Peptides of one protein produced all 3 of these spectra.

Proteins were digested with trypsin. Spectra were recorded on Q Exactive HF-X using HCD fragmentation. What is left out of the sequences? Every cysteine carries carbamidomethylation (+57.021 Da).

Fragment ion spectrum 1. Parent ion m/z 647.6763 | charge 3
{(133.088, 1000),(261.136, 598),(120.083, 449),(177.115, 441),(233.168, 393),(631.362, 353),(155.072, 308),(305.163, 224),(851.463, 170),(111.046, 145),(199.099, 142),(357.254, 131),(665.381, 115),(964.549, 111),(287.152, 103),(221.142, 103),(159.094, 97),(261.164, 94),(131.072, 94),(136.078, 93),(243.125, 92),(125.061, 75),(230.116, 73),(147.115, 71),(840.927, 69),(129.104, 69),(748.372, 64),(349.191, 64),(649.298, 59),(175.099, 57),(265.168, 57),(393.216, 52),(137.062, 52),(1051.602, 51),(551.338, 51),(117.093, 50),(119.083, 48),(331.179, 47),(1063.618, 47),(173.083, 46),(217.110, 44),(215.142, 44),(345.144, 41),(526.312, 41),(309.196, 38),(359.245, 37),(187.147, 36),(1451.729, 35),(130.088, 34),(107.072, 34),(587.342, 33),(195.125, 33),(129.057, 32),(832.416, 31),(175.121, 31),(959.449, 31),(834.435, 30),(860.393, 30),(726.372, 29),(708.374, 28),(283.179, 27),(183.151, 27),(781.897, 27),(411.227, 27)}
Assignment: FLTQDSGEVLWNGHPLK (very strong, 99%)
Fragment annotation:
m/z 147.12: y_1
m/z 357.25: y_3
m/z 551.34: y_5
m/z 665.38: y_6
m/z 851.46: y_7
m/z 964.55: y_8
m/z 1063.62: y_9
m/z 726.37: y_13++
m/z 840.93: y_15++
m/z 261.16: b_2
m/z 129.10: y_1-H2O
m/z 130.09: y_1-NH3
m/z 834.44: y_7-NH3
m/z 781.90: y_14-NH3++
m/z 832.42: y_15-NH3++
m/z 860.39: b_8-H2O
m/z 233.17: a_2
m/z 345.14: int TQD
m/z 120.08: imm(F)
m/z 159.09: imm(W)

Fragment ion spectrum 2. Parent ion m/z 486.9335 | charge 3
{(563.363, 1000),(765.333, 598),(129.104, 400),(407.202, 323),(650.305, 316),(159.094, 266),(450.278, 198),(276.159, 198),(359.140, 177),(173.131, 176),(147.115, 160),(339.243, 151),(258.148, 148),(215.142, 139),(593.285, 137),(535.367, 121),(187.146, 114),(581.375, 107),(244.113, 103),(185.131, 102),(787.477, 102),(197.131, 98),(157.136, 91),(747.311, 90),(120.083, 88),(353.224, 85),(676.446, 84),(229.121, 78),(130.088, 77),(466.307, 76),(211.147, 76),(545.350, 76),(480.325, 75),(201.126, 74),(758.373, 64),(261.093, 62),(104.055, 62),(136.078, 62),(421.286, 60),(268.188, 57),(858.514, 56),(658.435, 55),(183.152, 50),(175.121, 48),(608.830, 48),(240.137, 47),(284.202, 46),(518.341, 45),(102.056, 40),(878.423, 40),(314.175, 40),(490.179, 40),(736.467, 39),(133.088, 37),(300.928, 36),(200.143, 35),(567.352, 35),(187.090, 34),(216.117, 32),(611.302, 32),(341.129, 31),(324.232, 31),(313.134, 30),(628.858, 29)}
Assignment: EIKPLIDGWMEK (very strong, 99%)
Fragment annotation:
m/z 147.12: y_1
m/z 276.16: y_2
m/z 407.20: y_3
m/z 593.29: y_4
m/z 650.31: y_5
m/z 765.33: y_6
m/z 878.42: y_7
m/z 608.83: y_10++
m/z 581.38: b_5
m/z 129.10: y_1-H2O
m/z 130.09: y_1-NH3
m/z 258.15: y_2-H2O
m/z 353.22: b_3-H2O
m/z 450.28: b_4-H2O
m/z 563.36: b_5-H2O
m/z 676.45: b_6-H2O
m/z 102.06: a_1
m/z 215.14: a_2
m/z 183.15: int PL-CO
m/z 201.13: int ID-CO
m/z 211.15: int PL
m/z 216.12: int GW-CO
m/z 229.12: int ID
m/z 244.11: int GW
m/z 261.09: int ME
m/z 324.23: int PLI
m/z 339.24: int IKP
m/z 359.14: int DGW
m/z 490.18: int DGWM
m/z 104.06: imm(M)
m/z 159.09: imm(W)

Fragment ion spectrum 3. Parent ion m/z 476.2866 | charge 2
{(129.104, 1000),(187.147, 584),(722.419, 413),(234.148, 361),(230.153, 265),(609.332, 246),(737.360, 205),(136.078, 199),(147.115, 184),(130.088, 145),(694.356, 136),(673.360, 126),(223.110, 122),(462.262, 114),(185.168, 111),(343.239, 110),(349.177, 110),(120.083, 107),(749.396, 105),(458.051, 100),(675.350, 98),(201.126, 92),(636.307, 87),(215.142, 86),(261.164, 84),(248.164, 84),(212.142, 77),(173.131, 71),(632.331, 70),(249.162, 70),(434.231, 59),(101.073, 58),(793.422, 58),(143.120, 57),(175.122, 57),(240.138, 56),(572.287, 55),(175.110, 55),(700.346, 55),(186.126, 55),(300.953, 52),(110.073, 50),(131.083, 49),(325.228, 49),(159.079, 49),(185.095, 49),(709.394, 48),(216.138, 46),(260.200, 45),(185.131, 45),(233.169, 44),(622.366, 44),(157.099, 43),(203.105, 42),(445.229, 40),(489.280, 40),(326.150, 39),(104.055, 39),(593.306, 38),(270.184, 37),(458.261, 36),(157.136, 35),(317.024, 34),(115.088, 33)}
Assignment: TKIFIDSK (very strong, 99%)
Fragment annotation:
m/z 147.12: y_1
m/z 234.15: y_2
m/z 349.18: y_3
m/z 462.26: y_4
m/z 609.33: y_5
m/z 722.42: y_6
m/z 230.15: b_2
m/z 343.24: b_3
m/z 129.10: y_1-H2O
m/z 130.09: y_1-NH3
m/z 216.14: y_2-H2O
m/z 212.14: b_2-H2O
m/z 325.23: b_3-H2O
m/z 489.28: int IFID
m/z 120.08: imm(F)

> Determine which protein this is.
ABC transporter ATP-binding protein (RAK27_06875, A0AAW9K7X0, Carnobacterium maltaromaticum).

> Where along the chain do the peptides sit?
FLTQDSGEVLWNGHPLK (50-66), EIKPLIDGWMEK (105-116), TKIFIDSK (223-230).

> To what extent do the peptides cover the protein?
The sequence coverage is 37 of 299 residues, equal to 12%.